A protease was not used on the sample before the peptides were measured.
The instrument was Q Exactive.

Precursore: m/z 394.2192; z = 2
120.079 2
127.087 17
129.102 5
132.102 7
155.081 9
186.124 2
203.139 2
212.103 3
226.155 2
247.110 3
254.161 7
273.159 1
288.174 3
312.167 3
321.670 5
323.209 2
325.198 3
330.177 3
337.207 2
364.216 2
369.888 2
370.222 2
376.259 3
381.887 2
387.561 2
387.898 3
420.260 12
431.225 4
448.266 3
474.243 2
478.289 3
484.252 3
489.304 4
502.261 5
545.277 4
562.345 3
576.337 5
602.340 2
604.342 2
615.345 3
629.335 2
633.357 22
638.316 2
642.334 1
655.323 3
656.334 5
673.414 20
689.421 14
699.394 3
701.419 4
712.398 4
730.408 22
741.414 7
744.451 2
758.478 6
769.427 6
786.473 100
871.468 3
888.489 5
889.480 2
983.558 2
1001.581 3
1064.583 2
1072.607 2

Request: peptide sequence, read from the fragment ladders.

The uncharged mass of the precursor at m/z 394.2192 (2+) is 786.424 Da.

y fragments, read from the C-terminus, starting with one water and one proton (19.018):
y1 132.102: +113.084 = L/I
y2 203.139: +71.037 = A
y ion 489.304: +286.165 = an unassigned stretch
y ion 576.337: +87.033 = S
y ion 633.357: +57.020 = G
y ion 730.408: +97.051 = P
From the final y ion to the whole peptide (MH+): 57.02 = G

b ladder as read from the N-terminus, with a proton (1.007) as the base:
b2 155.081: +154.074 = a mass that would fit G + P
b3 212.103: +57.022 = G
b ion 484.252: +272.149 = an unassigned stretch
b ion 656.334: +172.082 = a mass that would fit A + T
Between the last b ion and the whole peptide (MH+ - H2O): 113.09 = L/I

Given the precursor mass, the b ion at 484.252 and the y ion at 489.304 break bonds that are 185.12 apart: a mass that would fit G + K
Given the precursor mass, the b ion at 484.252 and the y ion at 203.139 break bonds that are 101.05 apart: T

Sequence with mass gaps: GPGS<gap 185.12>TAL. I and L are not distinguished.

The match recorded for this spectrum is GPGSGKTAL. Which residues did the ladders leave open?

Gap 185.12 -> GK (185.116)
Calculated mass 786.424 Da; observed 786.424 Da.

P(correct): 99%
Ion assignments: 633.357: y7 | 730.408: y8 | 127.087: a2 | 155.081: b2 | 132.102: y1 | 656.334: b8 | 576.337: y6 | 712.398: y8-18 | 489.304: y5 | 484.252: b6 | 615.345: y7-18 | 330.177: int GSGK | 212.103: b3 | 203.139: y2